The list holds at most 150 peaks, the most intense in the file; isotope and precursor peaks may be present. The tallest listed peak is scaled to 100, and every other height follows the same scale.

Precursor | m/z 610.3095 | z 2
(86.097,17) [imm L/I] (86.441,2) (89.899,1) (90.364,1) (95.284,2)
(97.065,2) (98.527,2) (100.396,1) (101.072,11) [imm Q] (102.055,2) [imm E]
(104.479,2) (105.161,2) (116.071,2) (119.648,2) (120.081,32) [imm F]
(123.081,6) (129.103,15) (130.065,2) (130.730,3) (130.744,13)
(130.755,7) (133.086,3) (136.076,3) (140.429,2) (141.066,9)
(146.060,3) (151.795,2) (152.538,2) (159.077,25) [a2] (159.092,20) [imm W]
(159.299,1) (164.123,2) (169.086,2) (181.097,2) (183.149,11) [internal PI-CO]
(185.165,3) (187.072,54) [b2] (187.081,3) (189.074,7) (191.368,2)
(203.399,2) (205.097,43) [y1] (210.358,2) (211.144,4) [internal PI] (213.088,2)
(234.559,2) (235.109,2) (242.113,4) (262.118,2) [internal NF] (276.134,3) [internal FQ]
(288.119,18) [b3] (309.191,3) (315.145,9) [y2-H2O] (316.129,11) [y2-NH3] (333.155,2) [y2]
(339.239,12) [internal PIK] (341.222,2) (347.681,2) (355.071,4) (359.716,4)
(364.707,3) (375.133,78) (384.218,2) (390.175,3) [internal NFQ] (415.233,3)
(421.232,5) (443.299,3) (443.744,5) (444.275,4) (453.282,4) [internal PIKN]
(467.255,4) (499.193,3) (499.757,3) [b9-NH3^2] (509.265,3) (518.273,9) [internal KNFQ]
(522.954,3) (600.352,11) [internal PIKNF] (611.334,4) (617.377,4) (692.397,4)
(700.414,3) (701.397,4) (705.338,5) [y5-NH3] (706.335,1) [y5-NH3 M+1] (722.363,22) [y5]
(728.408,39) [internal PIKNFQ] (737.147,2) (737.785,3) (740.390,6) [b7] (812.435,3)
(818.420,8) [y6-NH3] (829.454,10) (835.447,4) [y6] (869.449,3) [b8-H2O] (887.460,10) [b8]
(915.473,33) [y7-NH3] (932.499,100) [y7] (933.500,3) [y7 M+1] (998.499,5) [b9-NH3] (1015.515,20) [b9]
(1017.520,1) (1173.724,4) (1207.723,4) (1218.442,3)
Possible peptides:
1) GETPIKNFQW	99%
Mods: none
Elemental formula: C57H82N14O16
Calculated monoisotopic mass: 1218.6033 Da
Explained intensity: 65%
Bond coverage: 7 of 9
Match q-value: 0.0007
Protein match: Phosphatidylinositol 4,5-bisphosphate 3-kinase catalytic subunit gamma isoform (PIK3CG, P48736)
Protein positions: 283-292
Precursor neutral mass: 1218.604 Da

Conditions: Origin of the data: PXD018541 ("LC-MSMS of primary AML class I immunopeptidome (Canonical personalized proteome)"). The sample is from Homo sapiens. Recorded for this sample: material: leukemic blasts; clinical group: acute myeloid leukemia; extract: MHC class I peptides. Keep in mind that nobody digested this sample with a protease before measuring it. Acquired on Q Exactive HF.